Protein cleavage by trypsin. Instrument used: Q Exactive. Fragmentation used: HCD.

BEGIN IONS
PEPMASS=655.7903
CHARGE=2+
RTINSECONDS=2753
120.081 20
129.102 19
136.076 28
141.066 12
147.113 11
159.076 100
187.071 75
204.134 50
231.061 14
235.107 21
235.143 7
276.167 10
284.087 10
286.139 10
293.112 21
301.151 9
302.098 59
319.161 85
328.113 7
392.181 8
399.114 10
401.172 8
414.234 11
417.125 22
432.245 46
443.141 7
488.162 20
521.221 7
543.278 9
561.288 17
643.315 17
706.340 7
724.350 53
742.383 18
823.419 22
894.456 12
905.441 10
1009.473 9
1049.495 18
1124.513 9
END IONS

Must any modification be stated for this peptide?
Yes. Modification(s): deamidation on N10.

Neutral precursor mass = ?
First m/z − 1.00728, then × 2: 1309.566 Da.

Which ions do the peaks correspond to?
  129.102 y1-H2O
  136.076 immonium Y
  147.113 y1
  159.076 a2
  187.071 b2
  204.134 y2
  231.061 DD internal
  284.087 b3-H2O
  286.139 DAV internal
  293.112 YE internal
  301.151 y3-H2O
  302.098 b3
  319.161 y3
  392.181 VYE internal
  399.114 b4-H2O
  414.234 y4-H2O
  417.125 b4
  432.245 y4
  488.162 b5
  521.221 YELN[Deamidated] internal
  543.278 y5-H2O
  561.288 y5
  706.340 y6-H2O
  724.350 y6
  823.419 y7
  894.456 y8
  1009.473 y9
  1124.513 y10

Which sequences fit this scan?
DADDAVYELN[Deamidated]GK 99%